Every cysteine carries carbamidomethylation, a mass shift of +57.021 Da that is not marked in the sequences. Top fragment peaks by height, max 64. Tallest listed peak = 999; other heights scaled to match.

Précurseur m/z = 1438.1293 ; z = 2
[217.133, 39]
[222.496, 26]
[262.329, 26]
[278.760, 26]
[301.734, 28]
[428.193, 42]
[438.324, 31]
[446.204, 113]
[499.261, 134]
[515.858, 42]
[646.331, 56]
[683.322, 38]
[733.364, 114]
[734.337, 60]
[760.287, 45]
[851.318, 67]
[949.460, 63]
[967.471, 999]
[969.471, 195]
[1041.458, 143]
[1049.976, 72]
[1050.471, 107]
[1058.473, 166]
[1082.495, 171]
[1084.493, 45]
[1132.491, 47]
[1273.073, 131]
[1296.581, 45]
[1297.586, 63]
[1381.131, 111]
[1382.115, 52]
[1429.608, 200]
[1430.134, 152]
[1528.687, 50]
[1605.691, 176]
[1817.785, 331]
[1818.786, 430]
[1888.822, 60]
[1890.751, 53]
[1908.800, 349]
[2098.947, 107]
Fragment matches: {"499.261": "y(4)", "646.331": "y(5)", "733.364": "y(6)", "967.471": "y(8)", "1082.495": "y(9)", "1296.581": "y(11)", "1605.691": "y(14)", "1817.785": "y(16)", "1888.822": "y(17)", "2098.947": "y(19)", "1049.976": "y(19)++", "1058.473": "b(10)", "1908.800": "b(18)", "949.460": "y(8)-H2O", "760.287": "b(7)-NH3", "1041.458": "b(10)-NH3", "1890.751": "b(18)-H2O", "1429.608": "parent-NH3++", "446.204": "int PFSN", "734.337": "int PHSFHQ", "1050.471": "y(19)++ 13C", "1297.586": "y(11) 13C", "1818.786": "y(16) 13C"}
Proposed sequence: DSEPFSNPLAPDGHDVDDPHSFHQSK - 0.90
Chemical formula: C124H175N35O45; Calculated monoisotopic mass: 2874.2481 Da; Precursor error: -1.4 ppm; Matched intensity: 78%; From protein: Protein Red (IK, Q13123); Protein positions: 5-30; Organism: Homo sapiens; Precursor neutral mass: 2874.244 Da; Residues whose order the peaks leave open: D1-N7, P8-L9, P11-D12, G13-D15, V16-D17, P19-H20, H23-K26

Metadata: Sample species: Homo sapiens. Conditions of this sample: strain: K562; treatment: none (nuclear proteome); extract: nuclear extract, FASP digest; method: label-free, SAX fractionation; fraction: SAX pH 4. Protease for the digest: trypsin. Fragmented using HCD.